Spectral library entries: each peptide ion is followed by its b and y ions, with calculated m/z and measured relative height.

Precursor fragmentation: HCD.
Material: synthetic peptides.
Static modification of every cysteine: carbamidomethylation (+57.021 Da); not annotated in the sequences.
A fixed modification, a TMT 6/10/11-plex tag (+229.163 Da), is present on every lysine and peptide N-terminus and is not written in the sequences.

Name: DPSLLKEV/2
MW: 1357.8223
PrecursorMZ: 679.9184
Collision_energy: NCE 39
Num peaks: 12
345.197 100 b1
442.250 2 b2
529.282 9 b3
556.858 11 b6²⁺
604.387 20 y3
621.379 12 b7²⁺
642.366 18 b4
717.471 12 y4
755.450 12 b5
830.555 6 y5
917.587 4 y6
1014.640 38 y7

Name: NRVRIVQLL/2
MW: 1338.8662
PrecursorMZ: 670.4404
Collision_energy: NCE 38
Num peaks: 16
132.102 27 y1
245.186 29 y2
344.213 20 b1
373.245 10 y3
378.246 59 b4²⁺
420.787 24 y7²⁺
434.788 17 b5²⁺
484.322 29 b6²⁺
498.837 12 y8²⁺
500.314 24 b2
548.351 100 b7²⁺
604.893 59 b8²⁺
741.498 10 y6
755.484 10 b4
840.567 24 y7
996.668 10 y8

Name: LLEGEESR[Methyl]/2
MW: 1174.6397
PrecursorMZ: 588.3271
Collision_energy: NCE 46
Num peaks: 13
189.135 92 y1
276.167 100 y2
343.254 84 b1
405.209 20 y3
456.338 38 b2
534.252 2 y4
585.381 25 b3
591.273 26 y5
642.402 26 b4
720.316 7 y6
771.445 22 b5
833.400 12 y7
900.488 5 b6

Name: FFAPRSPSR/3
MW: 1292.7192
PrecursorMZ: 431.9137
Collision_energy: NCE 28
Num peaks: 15
175.119 62 y1
180.106 5 y3²⁺
223.622 5 y4²⁺
262.151 3 y2
350.198 12 y6²⁺
359.204 31 y3
377.239 37 b1
385.717 6 y7²⁺
424.753 58 b5²⁺
446.236 60 y4
459.251 27 y8²⁺
468.269 21 b6²⁺
524.307 95 b2
560.311 100 b8²⁺
595.344 74 b3

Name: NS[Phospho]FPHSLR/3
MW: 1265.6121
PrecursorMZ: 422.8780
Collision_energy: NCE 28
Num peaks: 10
175.119 19 y1
256.651 20 y4²⁺
288.203 9 y2
305.177 70 y5²⁺
344.213 23 b1
375.235 100 y3
378.711 5 y6²⁺
511.211 4 b2
512.294 95 y4
609.347 64 y5

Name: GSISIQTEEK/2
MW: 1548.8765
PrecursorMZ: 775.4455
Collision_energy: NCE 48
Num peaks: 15
287.192 46 b1
374.224 100 b2
376.276 34 y1
487.308 45 b3
505.318 14 y2
574.340 64 b4
634.361 6 y3
687.424 11 b5
735.409 7 y4
815.482 10 b6
863.467 3 y5
916.530 2 b7
976.551 1 y6
1045.573 2 b8
1063.583 2 y7

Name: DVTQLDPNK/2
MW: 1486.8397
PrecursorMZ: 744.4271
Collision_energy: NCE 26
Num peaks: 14
345.197 10 b1
376.276 8 y1
444.266 11 b2
545.313 6 b3
587.371 100 y3
673.372 8 b4
702.398 10 y4
786.456 9 b5
815.482 4 y5
901.483 81 b6
943.541 3 y6
1044.589 7 y7
1112.578 2 b8
1143.657 3 y8

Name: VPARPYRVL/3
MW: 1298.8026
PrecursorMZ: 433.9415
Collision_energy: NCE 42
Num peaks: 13
132.102 8 y1
231.170 12 y2
324.197 2 y5²⁺
327.218 12 b4²⁺
329.239 100 b1
375.745 3 b5²⁺
387.271 4 y3
426.291 5 b2
457.276 8 b6²⁺
486.293 8 y8²⁺
497.328 12 b3
550.335 10 y4
647.388 32 y5